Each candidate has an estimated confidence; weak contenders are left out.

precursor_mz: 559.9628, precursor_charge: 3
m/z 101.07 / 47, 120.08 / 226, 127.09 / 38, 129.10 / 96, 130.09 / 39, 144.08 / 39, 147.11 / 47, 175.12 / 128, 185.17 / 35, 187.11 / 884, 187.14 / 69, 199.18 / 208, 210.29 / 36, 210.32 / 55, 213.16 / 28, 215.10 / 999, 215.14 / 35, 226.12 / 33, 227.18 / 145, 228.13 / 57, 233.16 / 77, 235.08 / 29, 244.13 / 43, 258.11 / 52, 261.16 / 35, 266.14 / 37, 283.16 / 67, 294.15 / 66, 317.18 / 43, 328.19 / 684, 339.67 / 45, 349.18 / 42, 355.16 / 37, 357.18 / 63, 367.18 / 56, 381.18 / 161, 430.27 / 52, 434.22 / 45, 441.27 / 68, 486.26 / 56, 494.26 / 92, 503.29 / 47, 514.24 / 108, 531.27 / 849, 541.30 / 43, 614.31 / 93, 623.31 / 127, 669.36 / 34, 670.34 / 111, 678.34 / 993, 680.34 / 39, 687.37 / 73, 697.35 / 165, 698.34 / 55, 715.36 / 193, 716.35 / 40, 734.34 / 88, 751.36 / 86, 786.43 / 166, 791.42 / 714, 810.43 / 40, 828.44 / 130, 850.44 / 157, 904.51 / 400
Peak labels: y1 +K = 147.11, y2 +M[Oxidation] = 294.15, y3 +S = 381.18, y4 +L = 494.26, y5 +E = 623.31, y6 +Q = 751.36, y7 +V = 850.44, b2 +KD = 244.13, b4 +EL = 486.26, b5 +Q = 614.31, b6 +T = 715.36, b7 +I = 828.44, y1-H2O = 129.10, y1-NH3 = 130.09, y3-CH4SO = 317.18, y4-CH4SO = 430.27, y6-NH3 = 734.34, y6-H2O²⁺ = 367.18, y7-CH4SO = 786.43, b2-H2O = 226.12, b3-H2O = 355.16, b6-H2O = 697.35, b6-H2O²⁺ = 349.18, b7-H2O = 810.43, a6 = 687.37, Imm-Q = 101.07
Proposed peptide: KDELQTIVQELSM[Oxidation]K [confident, 99%]
Modifications: oxidation on M13
Calculated monoisotopic mass: 1676.8655 Da
Share of listed intensity explained: 23%
Bond coverage: 11 of 13
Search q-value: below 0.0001
Protein match: Chaperone protein DnaK (dnaK, P17820)
Location: 558-571
Protein's organism: Bacillus subtilis
Stretches of unproven order: K1-D2, E3-L4

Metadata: The material is from Bacillus subtilis subsp. subtilis str. 168. Recorded for this sample: strain: 168. Digested with trypsin. The peptides were measured on Q Exactive.